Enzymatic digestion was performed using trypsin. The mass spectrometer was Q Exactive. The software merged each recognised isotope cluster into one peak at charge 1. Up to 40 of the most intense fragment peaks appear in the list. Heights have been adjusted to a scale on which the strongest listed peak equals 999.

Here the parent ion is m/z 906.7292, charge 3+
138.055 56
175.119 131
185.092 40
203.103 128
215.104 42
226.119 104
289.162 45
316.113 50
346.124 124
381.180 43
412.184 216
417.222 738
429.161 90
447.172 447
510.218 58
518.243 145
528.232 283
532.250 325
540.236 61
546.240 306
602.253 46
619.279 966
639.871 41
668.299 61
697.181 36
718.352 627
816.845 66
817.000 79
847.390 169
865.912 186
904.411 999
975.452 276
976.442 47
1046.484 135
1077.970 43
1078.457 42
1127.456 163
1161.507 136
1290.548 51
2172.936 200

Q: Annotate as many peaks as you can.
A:
- y1, 175.119
- b2-18, 185.092
- b2, 203.103
- internal DV, 215.104
- internal PQ, 226.119
- y2, 289.162
- internal AED, 316.113
- internal TED, 346.124
- internal PQAD, 412.184
- y4, 417.222
- b4-18, 429.161
- b4, 447.172
- a5, 518.243
- b5-18, 528.232
- y5, 532.250
- b5, 546.240
- y6-17, 602.253
- y6, 619.279
- y7, 718.352
- y8, 847.390
- y9, 904.411
- y10, 975.452
- y11, 1046.484
- y24-18(2+), 1077.970
- y24-17(2+), 1078.457
- y12, 1161.507
- y13, 1290.548
- y24, 2172.936

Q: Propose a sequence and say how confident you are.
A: TTEDVPQADGAGAGSAEDAAGEVSN[Deamidated]GANR (98%)

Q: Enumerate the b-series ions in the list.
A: b2, b4 and b5.

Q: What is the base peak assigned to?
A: You are looking at y9 at m/z 904.411, which corresponds to the last 9 residues (GEVSNGANR), charge 1+.